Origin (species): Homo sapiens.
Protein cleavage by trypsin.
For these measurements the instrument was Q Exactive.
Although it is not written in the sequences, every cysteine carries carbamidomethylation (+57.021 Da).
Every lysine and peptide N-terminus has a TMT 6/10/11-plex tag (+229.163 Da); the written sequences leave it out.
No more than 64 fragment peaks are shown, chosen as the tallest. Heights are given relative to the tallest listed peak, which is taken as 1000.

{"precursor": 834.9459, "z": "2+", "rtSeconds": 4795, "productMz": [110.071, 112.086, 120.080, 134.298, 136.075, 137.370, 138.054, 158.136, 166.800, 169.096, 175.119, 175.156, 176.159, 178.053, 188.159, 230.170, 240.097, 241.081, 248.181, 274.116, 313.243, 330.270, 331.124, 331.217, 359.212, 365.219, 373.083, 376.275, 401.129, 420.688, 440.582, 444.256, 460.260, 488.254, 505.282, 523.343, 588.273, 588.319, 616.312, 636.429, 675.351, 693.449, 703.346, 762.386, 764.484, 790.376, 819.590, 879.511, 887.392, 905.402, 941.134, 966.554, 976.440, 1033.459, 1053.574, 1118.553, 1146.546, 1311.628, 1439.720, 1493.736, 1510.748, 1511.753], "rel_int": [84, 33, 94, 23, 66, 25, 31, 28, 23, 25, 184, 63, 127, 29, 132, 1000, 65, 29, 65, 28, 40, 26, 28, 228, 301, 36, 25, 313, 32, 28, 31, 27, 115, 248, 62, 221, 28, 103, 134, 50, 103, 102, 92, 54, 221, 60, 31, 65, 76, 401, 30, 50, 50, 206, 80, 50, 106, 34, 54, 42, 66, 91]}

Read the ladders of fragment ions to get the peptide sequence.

The precursor's neutral mass is 1667.877 Da, given m/z 834.9459 and charge 2+.

Reading the y ions from the C-terminus, with water plus a proton (19.018) as the start:
y1 376.275: +357.257 = K(+229.16)
y2 523.343: +147.068 = F
y3 636.429: +113.086 = L/I
y4 693.449: +57.020 = G
y5 764.484: +71.035 = A
y6 879.511: +115.027 = D
y8 1053.574: +174.063 = a gap consistent with S + S
From the last y ion to the whole peptide (MH+): 615.31 = a stretch of undetermined residues

b ladder (N-terminus first), start = proton (1.007):
b1 359.212: +358.205 = E with the terminal +229.16
b2 488.254: +129.042 = E
b3 616.312: +128.058 = Q
b4 703.346: +87.034 = S
b5 790.376: +87.030 = S
b6 905.402: +115.026 = D
b7 976.440: +71.038 = A
b8 1033.459: +57.019 = G
b9 1146.546: +113.087 = L/I
From the final b ion to the whole peptide (MH+ minus water): 504.33 = tentatively F + K(+229.16), order unknown

Match = EEQSSDAGLFK, mass (calc.) = 1667.877 Da. Note that the steps do not separate L from I.

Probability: 99%
Fragment matches:
mz,ion
120.080,Imm-F
230.170,cleaved tag
331.124,internal SDAG
331.217,a1
359.212,b1
376.275,y1
460.260,a2
488.254,b2
523.343,y2
588.319,a3
616.312,b3
636.429,y3
675.351,a4
693.449,y4
703.346,b4
762.386,a5
764.484,y5
790.376,b5
879.511,y6
887.392,b6-H2O
905.402,b6
976.440,b7
1033.459,b8
1053.574,y8
1118.553,a9
1146.546,b9